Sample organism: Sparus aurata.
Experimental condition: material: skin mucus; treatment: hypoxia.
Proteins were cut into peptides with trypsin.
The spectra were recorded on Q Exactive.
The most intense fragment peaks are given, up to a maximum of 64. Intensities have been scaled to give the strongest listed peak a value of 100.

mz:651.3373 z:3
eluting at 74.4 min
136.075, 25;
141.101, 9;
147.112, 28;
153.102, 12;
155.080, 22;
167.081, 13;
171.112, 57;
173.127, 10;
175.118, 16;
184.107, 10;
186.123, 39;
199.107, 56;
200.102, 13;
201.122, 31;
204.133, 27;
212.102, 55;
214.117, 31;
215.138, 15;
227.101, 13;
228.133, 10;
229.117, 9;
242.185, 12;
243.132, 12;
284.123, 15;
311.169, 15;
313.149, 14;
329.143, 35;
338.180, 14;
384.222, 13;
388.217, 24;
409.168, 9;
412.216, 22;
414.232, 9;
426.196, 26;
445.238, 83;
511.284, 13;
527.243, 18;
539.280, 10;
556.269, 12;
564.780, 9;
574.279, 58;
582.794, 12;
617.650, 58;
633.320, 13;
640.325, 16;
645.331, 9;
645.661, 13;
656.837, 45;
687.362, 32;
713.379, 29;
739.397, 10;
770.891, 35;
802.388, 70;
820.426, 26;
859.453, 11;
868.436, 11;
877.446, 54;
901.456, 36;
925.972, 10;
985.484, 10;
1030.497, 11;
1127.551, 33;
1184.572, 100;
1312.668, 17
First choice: TPNVDIKGPEVDIEGPSGK, 0.99
PTMs: none
Theoretical neutral mass: 1950.9898 Da
Mass error: +0.1 ppm
Explained intensity: 88%
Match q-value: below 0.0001
Source protein: AHNAK nucleoprotein (AHNAK, A0A671VWS5)
Species: Sparus aurata
Measured neutral mass: 1950.990 Da
Stretches of unproven order: P16-S17
Peaks accounted for: 147.112 [y1], 155.080 [GP internal], 171.112 [a2], 184.107 [PN-CO internal], 186.123 [y2-H2O], 199.107 [b2], 201.122 [DI-CO internal], 204.133 [y2], 212.102 [PN internal], 214.117 [y5-H2O^2], 215.138 [IE-CO internal], 227.101 [PE internal], 229.117 [DI internal], 242.185 [IK internal], 243.132 [IE internal], 284.123 [GPE internal], 311.169 [PNV internal], 313.149 [b3], 329.143 [NVD internal], 384.222 [a4], 388.217 [y4], 412.216 [b4], 414.232 [DIKG internal], 426.196 [PNVD internal], 445.238 [y5], 527.243 [b5], 539.280 [PNVDI internal], 556.269 [y6-H2O], 574.279 [y6], 617.650 [y18^3], 633.320 [b12^2], 640.325 [b6], 645.331 [parent-H2O^3], 645.661 [parent-NH3^3], 656.837 [y13^2], 687.362 [y7], 713.379 [y14^2], 770.891 [y15^2], 802.388 [y8], 820.426 [y16^2], 868.436 [y17-H2O^2], 877.446 [y17^2], 901.456 [y9], 925.972 [y18^2], 1030.497 [y10], 1127.551 [y11], 1184.572 [y12], 1312.668 [y13]